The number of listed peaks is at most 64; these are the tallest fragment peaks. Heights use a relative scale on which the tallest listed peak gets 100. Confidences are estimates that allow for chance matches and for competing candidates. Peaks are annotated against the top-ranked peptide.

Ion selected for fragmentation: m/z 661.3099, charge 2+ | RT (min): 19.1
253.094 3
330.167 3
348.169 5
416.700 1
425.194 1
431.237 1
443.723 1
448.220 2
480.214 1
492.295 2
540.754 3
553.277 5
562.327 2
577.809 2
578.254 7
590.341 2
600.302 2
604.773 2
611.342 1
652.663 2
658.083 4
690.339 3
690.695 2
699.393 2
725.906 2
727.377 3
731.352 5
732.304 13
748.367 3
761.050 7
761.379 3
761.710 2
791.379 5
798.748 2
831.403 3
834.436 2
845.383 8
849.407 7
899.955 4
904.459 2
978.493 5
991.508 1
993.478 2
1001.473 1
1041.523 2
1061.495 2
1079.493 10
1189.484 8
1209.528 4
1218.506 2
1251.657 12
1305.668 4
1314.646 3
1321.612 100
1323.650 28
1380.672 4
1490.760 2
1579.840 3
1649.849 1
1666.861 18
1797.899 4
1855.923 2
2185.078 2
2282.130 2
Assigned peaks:
ion	m/z
b3	330.17
y3	480.21
y9(2+)	604.77
b6	727.38
y5	732.30
y6	845.38
y8-H2O	1061.50
y8	1079.49
precursor	1321.61
Candidate peptides: {"LESFLHDSW[Dioxidation]R": "40%"}
Observed mass: 1320.605 Da

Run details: Organisms in this study: Caenorhabditis elegans and Homo sapiens. Conditions of this sample: strain: Flp-In T-REx 293 (HEK293-derived). The proteins were cleaved with trypsin. Measurements were performed with timsTOF Pro as the instrument.